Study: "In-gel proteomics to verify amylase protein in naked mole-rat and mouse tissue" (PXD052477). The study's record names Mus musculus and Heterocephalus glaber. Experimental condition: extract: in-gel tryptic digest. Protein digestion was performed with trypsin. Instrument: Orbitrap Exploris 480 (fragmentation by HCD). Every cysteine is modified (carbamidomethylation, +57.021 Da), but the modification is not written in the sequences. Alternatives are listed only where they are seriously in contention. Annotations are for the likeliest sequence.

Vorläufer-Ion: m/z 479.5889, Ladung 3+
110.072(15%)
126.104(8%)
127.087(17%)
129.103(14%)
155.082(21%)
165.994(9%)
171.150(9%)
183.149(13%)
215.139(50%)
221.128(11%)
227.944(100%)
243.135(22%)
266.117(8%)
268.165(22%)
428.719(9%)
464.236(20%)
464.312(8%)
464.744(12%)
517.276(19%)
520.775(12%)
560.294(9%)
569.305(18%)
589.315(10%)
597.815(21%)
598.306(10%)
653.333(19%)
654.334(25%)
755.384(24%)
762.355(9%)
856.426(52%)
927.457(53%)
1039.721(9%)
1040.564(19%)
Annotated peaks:
ion	m/z
y5	517.276
y6 +H	654.334
y7 +T	755.384
y8 +T	856.426
y8 2+	428.719
y9 +A	927.457
y9 2+	464.236
y10 +L	1040.564
y10 2+	520.775
y11 2+ +P	569.305
y12 2+ +G	597.815
b2 +LE	243.135
y11-H2O 2+	560.294
y13-H2O 2+	653.333
a2	215.139
int GP-CO	127.087
int GP	155.082
int GPL	268.165
H immonium	110.072
Best hit: LEGPLATTHSTGPR
How sure: 99%
Chemical formula: C61H101N19O21
Monoisotopic mass: 1435.7419 Da
Precursor mass error: +2.0 ppm
Share of listed intensity explained: 66%
Backbone bonds with an ion: 8 of 13
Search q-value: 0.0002
Observed mass: 1435.745 Da
Residues whose order the peaks leave open: L1-E2, S10-R14